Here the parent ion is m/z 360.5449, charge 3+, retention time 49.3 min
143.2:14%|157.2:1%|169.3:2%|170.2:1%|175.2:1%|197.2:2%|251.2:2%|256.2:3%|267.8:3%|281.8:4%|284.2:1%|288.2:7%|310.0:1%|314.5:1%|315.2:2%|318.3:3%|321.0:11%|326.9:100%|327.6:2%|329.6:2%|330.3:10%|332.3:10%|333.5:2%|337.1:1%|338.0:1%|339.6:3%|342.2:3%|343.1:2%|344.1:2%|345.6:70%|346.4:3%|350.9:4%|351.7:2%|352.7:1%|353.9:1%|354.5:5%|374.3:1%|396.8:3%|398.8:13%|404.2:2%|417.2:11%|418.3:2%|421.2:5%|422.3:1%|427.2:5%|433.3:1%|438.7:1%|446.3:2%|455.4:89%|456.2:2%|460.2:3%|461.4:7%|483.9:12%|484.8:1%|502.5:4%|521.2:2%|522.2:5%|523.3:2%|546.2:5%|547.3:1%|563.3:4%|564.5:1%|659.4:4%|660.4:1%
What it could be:
#1 (+57.02)-LLHIEELR: moderate
#2 LLH(+57.02)IEELR: very weak
Measured neutral mass: 1078.613 Da
Peak labels (top candidate):
- 455.4: y7^2
- 143.2: a1
- 398.8: y6^2
- 417.2: y3
- 330.3: y5^2
- 332.3: b5^2
- 288.2: y2
- 421.2: b3
- 546.2: y4
- 659.4: y5
- 256.2: a2
- 396.8: b6^2
- 267.8: b4^2
- 418.3: y3 isotope
- 422.3: b3 isotope
- 547.3: y4 isotope
- 660.4: y5 isotope

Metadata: Origin (species): Rattus norvegicus. Affinity purification of beta-catenin from rat aortic vascular smooth muscle cells (A10) followed by LC-MS/MS to identify novel beta-catenin interacting proteins. Anti-beta-catenin immunoprecipitates were compared with pre-immune rabbit serum negative control pull-downs from separate biological replicates. Experimental condition: strain: A10 (ATCC CRL-1476); material: aortic vascular smooth muscle cells; medium: high glucose DMEM with 10% fetal bovine serum; treatment: rabbit serum control pull-down; extract: immunoprecipitate eluate. Proteolysis was carried out with trypsin. How were the spectra acquired? On LTQ Orbitrap Elite, using CID. Expect fragment mass errors of up to 0.5 m/z.